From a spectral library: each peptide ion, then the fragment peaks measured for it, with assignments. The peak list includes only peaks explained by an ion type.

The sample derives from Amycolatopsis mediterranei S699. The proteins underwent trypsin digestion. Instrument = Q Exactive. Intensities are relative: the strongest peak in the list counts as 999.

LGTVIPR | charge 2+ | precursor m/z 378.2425
1. 70.066 125 [immonium P]
2. 72.081 748 [immonium V]
3. 74.061 83 [immonium T]
4. 86.097 999 [immonium L/I]
5. 143.118 71 [a2]
6. 159.076 11 [internal GT]
7. 171.113 86 [b2]
8. 173.128 98 [internal TV-CO]
9. 175.119 112 [y1]
10. 183.112 43 [internal TV-H2O]
11. 183.150 31 [internal IP-CO]
12. 185.164 47 [internal VI-CO]
13. 201.123 53 [internal TV]
14. 211.143 10 [internal IP]
15. 213.160 13 [internal VI]
16. 242.665 11 [y4^2+]
17. 254.150 23 [b3-H2O]
18. 255.144 72 [y2-NH3]
19. 272.171 173 [y2]
20. 284.184 21 [y5-H2O^2+]
21. 312.694 258 [y6-H2O^2+]
22. 353.217 28 [b4-H2O]
23. 368.228 12 [y3-NH3]
24. 369.238 42 [prec-H2O^2+]
25. 385.255 265 [y3]
26. 484.324 178 [y4]
27. 585.370 115 [y5]
28. 624.383 120 [y6-H2O]
29. 642.393 229 [y6]
Confidence: 99%